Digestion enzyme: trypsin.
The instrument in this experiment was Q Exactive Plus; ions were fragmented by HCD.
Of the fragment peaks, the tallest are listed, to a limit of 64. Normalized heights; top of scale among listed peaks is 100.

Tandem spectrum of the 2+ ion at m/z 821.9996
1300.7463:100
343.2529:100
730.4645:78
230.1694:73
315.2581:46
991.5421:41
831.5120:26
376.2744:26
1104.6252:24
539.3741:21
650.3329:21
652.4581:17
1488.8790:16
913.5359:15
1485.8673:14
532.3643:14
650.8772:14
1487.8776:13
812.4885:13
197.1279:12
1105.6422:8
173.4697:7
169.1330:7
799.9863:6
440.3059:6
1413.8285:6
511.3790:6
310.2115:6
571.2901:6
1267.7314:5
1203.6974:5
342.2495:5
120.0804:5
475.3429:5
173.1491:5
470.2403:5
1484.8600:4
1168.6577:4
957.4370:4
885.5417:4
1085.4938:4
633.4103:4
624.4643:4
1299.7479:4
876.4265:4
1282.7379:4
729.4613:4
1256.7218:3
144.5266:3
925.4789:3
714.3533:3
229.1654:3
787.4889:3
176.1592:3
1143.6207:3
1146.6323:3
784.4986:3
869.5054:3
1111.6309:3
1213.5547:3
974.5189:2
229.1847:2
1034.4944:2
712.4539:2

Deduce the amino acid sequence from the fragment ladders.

For precursor m/z 821.9996 and charge 2+: neutral mass 1641.985 Da.

y ions read from the C-terminal end; the starting point is water plus a proton (19.018):
y1 376.2744: +357.2566 = K(+229.16)
y2 475.3429: +99.0685 = V
y3 532.3643: +57.0214 = G
y4 633.4103: +101.0460 = T
y5 730.4645: +97.0542 = P
y6 831.5120: +101.0475 = T
y7 991.5421: +160.0301 = C(+57.02)
y8 1104.6252: +113.0831 = L/I
y9 1203.6974: +99.0722 = V
y10 1300.7463: +97.0489 = P
Gap from the last y ion to MH+: 342.25 = L/I with the terminal +229.16

Starting from a proton (1.007), the b series reads from the N-terminus:
b1 343.2529: +342.2456 = L/I with the terminal +229.16
b2 440.3059: +97.0530 = P
b3 539.3741: +99.0682 = V
b4 652.4581: +113.0840 = L/I
b5 812.4885: +160.0304 = C(+57.02)
b6 913.5359: +101.0474 = T
b8 1111.6309: +198.0950 = possibly P + T (order not shown)
b9 1168.6577: +57.0268 = G
b10 1267.7314: +99.0737 = V
Last b -> MH+ - H2O (whole peptide): 357.25 = K(+229.16)

The assignment is (+229.16)-LPVIC(+57.02)TPTGVK(+229.16), and calculation gives its mass as 1641.989 Da. The masses do not tell L from I, so that choice is not read from the ladders.

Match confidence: near certain
Peak identities: 169.13 [PV-CO internal] | 197.13 [PV internal] | 230.17 [cleaved tag] | 310.21 [PVI internal] | 315.26 [a1] | 343.25 [b1] | 376.27 [y1] | 440.31 [b2] | 470.24 [PVIC(+57.02) internal] | 475.34 [y2] | 511.38 [a3] | 532.36 [y3] | 539.37 [b3] | 571.29 [PVIC(+57.02)T internal] | 624.46 [a4] | 633.41 [y4] | 650.88 [y10++] | 652.46 [b4] | 712.45 [y5-H2O] | 730.46 [y5] | 784.50 [a5] | 812.49 [b5] | 831.51 [y6] | 885.54 [a6] | 913.54 [b6] | 974.52 [y7-NH3] | 991.54 [y7] | 1104.63 [y8] | 1111.63 [b8] | 1168.66 [b9] | 1203.70 [y9] | 1267.73 [b10] | 1282.74 [y10-H2O] | 1300.75 [y10]
Apparently also in the isolation window: (+229.16)-GTFDPETGAFQQNEYTFQR, 3+, precursor 822.39. Ions: 650.33 [b4] | 714.35 [y5] | 876.43 [b6] | 957.44 [y7] | 1034.49 [b8] | 1085.49 [y8] | 1213.55 [y9]